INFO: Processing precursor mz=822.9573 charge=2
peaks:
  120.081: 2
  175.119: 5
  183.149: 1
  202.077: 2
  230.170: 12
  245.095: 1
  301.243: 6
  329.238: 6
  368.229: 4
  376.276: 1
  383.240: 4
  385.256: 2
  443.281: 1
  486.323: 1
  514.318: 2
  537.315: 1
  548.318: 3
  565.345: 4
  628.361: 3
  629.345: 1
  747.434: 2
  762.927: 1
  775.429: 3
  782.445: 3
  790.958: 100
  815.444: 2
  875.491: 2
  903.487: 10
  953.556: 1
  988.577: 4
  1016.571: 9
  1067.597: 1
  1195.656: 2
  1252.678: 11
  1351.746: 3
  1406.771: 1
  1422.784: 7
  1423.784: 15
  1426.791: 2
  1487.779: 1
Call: [TMT6plex]-VGGANFQIPM[Oxidation]PIR 99%
Modifications: a TMT 6/10/11-plex tag on the N-terminus and oxidation on M10
Elemental formula: C71[13C]4H122N19[15N]O19S
Error: -1.2 ppm
Intensity explained: 80%
Bond coverage: 9 of 12
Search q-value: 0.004
Measured neutral mass: 1643.900 Da
Order not shown by the fragments: P9-M10, P11-I12
Matched peaks: 120.081: imm. F | 175.119: y1 | 230.170: whole tag | 301.243: a1 | 329.238: b1 | 368.229: y3-NH3 | 385.256: y3 | 443.281: b3 | 486.323: a4 | 514.318: b4 | 565.345: y5-CH4SO | 628.361: b5 | 629.345: y5 | 747.434: a6 | 775.429: b6 | 790.958: parent-CH4SO++ | 875.491: a7 | 903.487: b7 | 953.556: y8-CH4SO | 988.577: a8 | 1016.571: b8 | 1067.597: y9-CH4SO | 1195.656: y11-CH4SO | 1252.678: y12-CH4SO

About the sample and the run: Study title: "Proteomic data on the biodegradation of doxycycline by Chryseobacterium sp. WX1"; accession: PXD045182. The origin of the sample is Chryseobacterium sp. P567. Recorded for this sample: strain: WX1; material: cells; time: 24 h; medium: doxycycline degradation medium. Enzyme: trypsin. Acquired on Orbitrap Exploris 480 with HCD.